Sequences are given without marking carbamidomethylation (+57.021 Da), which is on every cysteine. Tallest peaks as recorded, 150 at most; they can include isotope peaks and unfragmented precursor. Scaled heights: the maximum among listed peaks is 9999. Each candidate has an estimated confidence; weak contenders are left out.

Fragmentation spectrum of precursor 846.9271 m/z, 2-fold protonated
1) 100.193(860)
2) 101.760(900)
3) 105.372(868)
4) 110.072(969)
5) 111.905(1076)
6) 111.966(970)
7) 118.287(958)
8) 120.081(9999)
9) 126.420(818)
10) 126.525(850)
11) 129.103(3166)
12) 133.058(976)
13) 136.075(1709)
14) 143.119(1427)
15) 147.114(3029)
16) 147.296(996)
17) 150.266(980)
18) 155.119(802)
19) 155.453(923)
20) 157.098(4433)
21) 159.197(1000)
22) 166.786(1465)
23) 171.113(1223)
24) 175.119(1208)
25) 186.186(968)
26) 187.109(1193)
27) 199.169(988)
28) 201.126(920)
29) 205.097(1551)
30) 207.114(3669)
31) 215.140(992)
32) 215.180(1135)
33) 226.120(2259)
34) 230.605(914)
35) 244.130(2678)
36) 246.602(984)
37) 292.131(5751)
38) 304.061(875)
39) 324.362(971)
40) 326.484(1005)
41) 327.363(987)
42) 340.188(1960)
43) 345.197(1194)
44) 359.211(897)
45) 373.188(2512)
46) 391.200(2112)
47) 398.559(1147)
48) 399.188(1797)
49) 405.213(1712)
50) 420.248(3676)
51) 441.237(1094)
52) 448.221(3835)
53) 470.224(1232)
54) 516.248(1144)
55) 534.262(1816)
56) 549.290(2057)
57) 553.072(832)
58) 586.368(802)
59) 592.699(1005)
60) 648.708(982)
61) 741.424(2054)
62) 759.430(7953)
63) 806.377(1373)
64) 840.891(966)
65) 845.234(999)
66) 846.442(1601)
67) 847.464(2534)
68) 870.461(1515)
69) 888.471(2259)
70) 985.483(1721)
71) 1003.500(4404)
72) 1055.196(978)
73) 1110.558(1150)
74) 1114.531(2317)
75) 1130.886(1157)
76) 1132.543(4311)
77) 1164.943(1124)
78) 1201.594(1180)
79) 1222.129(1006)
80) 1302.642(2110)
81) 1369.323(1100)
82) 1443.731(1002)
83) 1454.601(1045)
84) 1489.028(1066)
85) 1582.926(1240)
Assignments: {"147.11": "y1 +K", "420.25": "y4 +TAT", "549.29": "y5 +E", "759.43": "y7 +PL", "888.47": "y8 +E", "1003.50": "y9 +D", "1132.54": "y10 +E", "1302.64": "y12 +GL", "157.10": "b1 +(carb)-L", "244.13": "b2 +S", "391.20": "b3 +F", "448.22": "b4 +G", "741.42": "y7-H2O", "870.46": "y8-H2O", "985.48": "y9-H2O", "1114.53": "y10-H2O", "226.12": "b2-H2O", "373.19": "b3-H2O", "129.10": "a1", "143.12": "GL-CO internal", "171.11": "GL internal", "205.10": "FG internal", "292.13": "SFG internal", "340.19": "EPL internal", "405.21": "SFGL internal", "441.24": "PLET internal", "120.08": "imm(F)"}
First choice: (carb)-LSFGLEDEPLETATK
How sure: secure
PTMs: carbamylation on the N-terminus
Formula: C74H117N17O28
Calculated mass: 1691.8254 Da
Mass error: +8.4 ppm
Share of listed intensity explained: 56%
Protein match: Erlin-2 (ERLIN2, O94905)
Measured neutral mass: 1691.840 Da
Order taken from the database: P9-L10, T12-T14

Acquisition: Species: Homo sapiens. Sample conditions: clinical group: histologically normal; time: adult; material: liver; extract: basic reversed-phase peptide fractionation; method: basic reversed-phase fractionation, LTQ Orbitrap Velos; fraction: 01. For digestion, trypsin was used. Fragmentation: HCD.